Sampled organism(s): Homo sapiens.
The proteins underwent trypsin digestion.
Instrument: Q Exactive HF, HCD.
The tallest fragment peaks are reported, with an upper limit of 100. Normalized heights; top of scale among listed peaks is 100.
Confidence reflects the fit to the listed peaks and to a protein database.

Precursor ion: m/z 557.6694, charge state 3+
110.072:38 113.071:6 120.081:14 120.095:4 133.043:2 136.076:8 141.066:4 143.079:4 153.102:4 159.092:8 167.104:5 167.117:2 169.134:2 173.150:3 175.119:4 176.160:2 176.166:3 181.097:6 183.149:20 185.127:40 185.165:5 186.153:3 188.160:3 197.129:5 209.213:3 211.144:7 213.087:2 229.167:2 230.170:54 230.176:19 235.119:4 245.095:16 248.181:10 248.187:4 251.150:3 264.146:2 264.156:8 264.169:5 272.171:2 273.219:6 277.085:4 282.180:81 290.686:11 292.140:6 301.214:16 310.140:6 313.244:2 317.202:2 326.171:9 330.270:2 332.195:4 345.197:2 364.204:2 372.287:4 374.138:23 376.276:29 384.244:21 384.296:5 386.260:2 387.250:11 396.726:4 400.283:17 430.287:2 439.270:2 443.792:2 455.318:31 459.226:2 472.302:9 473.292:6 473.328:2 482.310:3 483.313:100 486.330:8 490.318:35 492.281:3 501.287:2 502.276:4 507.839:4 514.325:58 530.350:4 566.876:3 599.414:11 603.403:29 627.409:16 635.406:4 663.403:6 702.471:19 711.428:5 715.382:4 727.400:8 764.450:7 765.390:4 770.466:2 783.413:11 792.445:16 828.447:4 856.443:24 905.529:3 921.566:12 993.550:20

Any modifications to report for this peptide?
Yes: a TMT 6/10/11-plex tag on the N-terminus, oxidation on M5 and a TMT 6/10/11-plex tag on K11.

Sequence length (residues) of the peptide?
Length: 11 residues.

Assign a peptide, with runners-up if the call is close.
* [+229.1629]-PGVPM[+15.9949]EIVLNK[+229.1629] [0.98]

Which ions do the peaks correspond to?
m/z 230.170: whole tag
m/z 374.138: int(PM[+15.9949]E)
m/z 376.276: y1
m/z 384.244: b2
m/z 455.318: a3
m/z 473.292: y2-NH3
m/z 483.313: b3
m/z 490.318: y2
m/z 603.403: y3
m/z 663.403: b5-CH4SO
m/z 702.471: y4
m/z 727.400: b5
m/z 792.445: b6-CH4SO
m/z 828.447: a6
m/z 856.443: b6
m/z 905.529: b7-CH4SO

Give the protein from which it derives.
Hypoxia up-regulated protein 1 (HYOU1, Q9Y4L1), residues 52 to 62.

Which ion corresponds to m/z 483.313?
The peak at m/z 483.313 belongs to b3, i.e. the first 3 residues (PGV), charge 1+.

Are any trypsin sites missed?
It has none.